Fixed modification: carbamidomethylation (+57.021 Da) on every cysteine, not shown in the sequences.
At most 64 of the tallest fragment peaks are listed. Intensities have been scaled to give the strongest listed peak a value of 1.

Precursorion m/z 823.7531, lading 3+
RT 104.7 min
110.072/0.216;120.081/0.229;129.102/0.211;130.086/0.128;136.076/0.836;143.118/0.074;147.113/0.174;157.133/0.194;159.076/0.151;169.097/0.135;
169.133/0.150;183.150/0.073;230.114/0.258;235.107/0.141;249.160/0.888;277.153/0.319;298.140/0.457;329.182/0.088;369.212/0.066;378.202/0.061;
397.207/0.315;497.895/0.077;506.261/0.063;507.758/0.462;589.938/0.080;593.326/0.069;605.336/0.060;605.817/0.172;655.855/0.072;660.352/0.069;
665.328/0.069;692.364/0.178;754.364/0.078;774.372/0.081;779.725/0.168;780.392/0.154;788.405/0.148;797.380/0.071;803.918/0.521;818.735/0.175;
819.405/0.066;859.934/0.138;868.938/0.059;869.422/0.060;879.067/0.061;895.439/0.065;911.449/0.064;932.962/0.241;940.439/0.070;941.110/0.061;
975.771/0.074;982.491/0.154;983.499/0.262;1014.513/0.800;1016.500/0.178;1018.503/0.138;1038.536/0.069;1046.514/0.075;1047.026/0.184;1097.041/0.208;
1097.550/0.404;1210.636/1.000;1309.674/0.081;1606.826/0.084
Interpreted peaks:
y1 147.113
y5 660.352
y6 788.405
y8 1014.513
y8^2 507.758
y10 1210.636
y10^2 605.817
y14 1606.826
y14^2 803.918
y16^2 932.962
y17^2 982.491
y19^2 1046.514
y20^2 1097.041
b2 277.153
b3 378.202
b5 506.261
b6 605.336
y1-18 129.102
y1-17 130.086
y15-17^2 859.934
a2 249.160
TG internal 159.076
PA internal 169.097
TGA internal 230.114
EPA internal 298.140
TGAV internal 329.182
PAEV internal 397.207
PAEVPV internal 593.326
PEQGWR internal 754.364
imm(Y) 136.076
y20^2 13C 1097.550
Suggested sequence: IYTGAVEEPAEVPVPEQGWRNK
Estimated probability: 90%
Not ruled out: none in contention
Modifications: none
Calculated monoisotopic mass: 2468.2336 Da
Mass error: +1.6 ppm
Measured neutral mass: 2468.237 Da

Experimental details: This one is from Homo sapiens. Proteomic profiling of purified human hepatocytes and the HepG2 hepatoma cell line. Runs appear to include lysate (L) and trypsin-digest (T) preparations across several sample batches. Sample conditions: method: Q Exactive, LC-MS/MS. For these spectra the fragmentation method was HCD.